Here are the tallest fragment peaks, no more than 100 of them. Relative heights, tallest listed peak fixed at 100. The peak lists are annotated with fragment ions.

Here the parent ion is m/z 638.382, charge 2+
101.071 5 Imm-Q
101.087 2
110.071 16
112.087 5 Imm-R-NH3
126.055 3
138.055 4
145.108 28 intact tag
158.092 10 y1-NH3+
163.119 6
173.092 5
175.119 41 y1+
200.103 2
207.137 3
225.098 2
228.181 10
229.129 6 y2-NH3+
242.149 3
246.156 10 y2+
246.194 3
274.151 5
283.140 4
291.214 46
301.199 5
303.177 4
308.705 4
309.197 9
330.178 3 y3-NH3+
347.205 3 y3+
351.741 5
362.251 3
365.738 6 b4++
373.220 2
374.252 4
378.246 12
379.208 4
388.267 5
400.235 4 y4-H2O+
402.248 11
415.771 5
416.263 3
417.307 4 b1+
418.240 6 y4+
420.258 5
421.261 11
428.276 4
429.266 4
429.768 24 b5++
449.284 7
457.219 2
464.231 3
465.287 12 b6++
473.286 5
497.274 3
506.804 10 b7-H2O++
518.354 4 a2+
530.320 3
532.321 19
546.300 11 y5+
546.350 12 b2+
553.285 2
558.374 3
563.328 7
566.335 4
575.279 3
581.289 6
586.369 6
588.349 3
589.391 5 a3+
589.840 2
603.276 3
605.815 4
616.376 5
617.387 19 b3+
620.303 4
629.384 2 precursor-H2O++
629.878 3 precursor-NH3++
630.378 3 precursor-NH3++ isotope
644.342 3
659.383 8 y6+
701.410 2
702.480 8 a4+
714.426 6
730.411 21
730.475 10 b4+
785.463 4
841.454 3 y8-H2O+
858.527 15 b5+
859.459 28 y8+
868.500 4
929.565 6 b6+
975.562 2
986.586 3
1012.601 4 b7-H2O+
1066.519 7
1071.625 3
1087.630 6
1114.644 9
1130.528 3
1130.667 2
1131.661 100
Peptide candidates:
1. [iTRAQ4plex]-K[iTRAQ4plex]EAIQATAR (0.99)
Mods: an iTRAQ 4-plex tag on the N-terminus and an iTRAQ 4-plex tag on K1 | Chemical formula: C49[13C]6H98N16[15N]2O16 | Theoretical neutral mass: 1274.7550 Da | Order taken from the database: none

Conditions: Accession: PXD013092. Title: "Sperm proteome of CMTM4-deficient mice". The specimen is from Mus musculus. Experimental condition: material: sperm; itraq mix: Cmtm4 knockout and wild type. Digestion was done with trypsin. The measurements were made on Q Exactive.